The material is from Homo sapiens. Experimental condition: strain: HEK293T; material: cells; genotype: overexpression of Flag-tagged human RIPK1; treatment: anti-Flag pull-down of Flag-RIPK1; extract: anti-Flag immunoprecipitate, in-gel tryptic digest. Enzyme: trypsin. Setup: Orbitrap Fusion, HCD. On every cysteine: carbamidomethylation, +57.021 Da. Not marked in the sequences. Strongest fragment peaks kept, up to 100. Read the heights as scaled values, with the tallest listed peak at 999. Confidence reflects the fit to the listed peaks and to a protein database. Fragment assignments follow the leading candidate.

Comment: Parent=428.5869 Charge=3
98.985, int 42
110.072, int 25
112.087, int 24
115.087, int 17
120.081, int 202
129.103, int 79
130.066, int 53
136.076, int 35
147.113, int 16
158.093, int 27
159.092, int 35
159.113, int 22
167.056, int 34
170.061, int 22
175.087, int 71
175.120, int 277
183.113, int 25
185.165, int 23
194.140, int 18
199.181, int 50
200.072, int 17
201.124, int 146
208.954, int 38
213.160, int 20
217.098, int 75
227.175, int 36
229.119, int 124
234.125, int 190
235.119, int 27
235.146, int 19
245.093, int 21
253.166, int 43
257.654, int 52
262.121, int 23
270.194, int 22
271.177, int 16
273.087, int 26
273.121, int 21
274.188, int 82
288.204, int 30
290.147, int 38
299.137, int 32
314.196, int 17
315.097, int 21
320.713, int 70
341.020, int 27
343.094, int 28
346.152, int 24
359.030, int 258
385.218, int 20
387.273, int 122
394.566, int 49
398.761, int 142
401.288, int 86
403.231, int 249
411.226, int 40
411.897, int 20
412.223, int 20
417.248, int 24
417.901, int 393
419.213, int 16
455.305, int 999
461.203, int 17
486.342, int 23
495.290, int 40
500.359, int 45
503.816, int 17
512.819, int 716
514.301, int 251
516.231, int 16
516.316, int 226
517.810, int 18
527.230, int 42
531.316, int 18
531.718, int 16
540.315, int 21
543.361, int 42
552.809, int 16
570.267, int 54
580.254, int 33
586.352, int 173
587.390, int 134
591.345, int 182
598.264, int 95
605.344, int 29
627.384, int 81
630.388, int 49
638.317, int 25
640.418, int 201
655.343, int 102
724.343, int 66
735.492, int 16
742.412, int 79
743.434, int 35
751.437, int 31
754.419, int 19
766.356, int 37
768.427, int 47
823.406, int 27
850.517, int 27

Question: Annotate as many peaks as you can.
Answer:
112.087,immonium R-NH3
158.093,y1-NH3
175.120,y1
201.124,a2
229.119,b2
273.121,y2-NH3
290.147,y2
385.218,y3-H2O
403.231,y3
516.316,y4
638.317,b6-NH3
655.343,b6
768.427,b7

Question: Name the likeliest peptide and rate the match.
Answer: {"DIKPSNILLDR": "99%"}
Likely interfering peptide: LDLPIER [z=2] - y3 417.248, y4 514.301, y5 627.384, y6 742.412